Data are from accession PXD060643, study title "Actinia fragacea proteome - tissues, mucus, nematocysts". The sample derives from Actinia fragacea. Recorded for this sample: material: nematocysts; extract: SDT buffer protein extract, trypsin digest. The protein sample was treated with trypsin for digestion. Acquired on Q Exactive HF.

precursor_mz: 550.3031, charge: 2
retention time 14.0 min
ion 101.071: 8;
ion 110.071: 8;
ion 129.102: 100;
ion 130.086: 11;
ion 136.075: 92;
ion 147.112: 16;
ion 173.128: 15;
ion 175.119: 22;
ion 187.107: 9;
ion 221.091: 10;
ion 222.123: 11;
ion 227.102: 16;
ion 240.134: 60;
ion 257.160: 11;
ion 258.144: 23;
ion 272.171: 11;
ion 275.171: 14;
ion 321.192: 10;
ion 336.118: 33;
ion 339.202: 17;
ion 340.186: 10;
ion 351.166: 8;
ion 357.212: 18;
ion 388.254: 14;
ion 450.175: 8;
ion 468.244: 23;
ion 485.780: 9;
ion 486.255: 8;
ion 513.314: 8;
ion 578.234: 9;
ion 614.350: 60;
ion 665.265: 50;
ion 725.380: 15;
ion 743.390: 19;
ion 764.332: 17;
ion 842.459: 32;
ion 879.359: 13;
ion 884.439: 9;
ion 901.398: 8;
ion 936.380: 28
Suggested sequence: EKVEPEIQK, 99%
Modified residues: none
Cleavages seen: 7 of 8
Precursor neutral mass: 1098.592 Da
Order taken from the database: P5-E6
Annotated peaks: 147.112: y(1) +K, 275.171: y(2) +Q, 388.254: y(3) +I, 614.350: y(5) +PE, 743.390: y(6) +E, 842.459: y(7) +V, 485.780: y(8)++ +K, 258.144: b(2) +EK, 357.212: b(3) +V, 486.255: b(4) +E, 129.102: y(1)-H2O, 130.086: y(1)-NH3, 257.160: y(2)-H2O, 725.380: y(6)-H2O, 240.134: b(2)-H2O, 339.202: b(3)-H2O, 340.186: b(3)-NH3, 468.244: b(4)-H2O, 227.102: int. EP, 101.071: imm Q
Another precursor seems to contribute: YGDVSQC(+57.02)DR (2+), giving 175.119: y(1), 221.091: b(2), 336.118: b(3), 450.175: y(3), 578.234: y(4), 665.265: y(5), 764.332: y(6), 879.359: y(7), 936.380: y(8)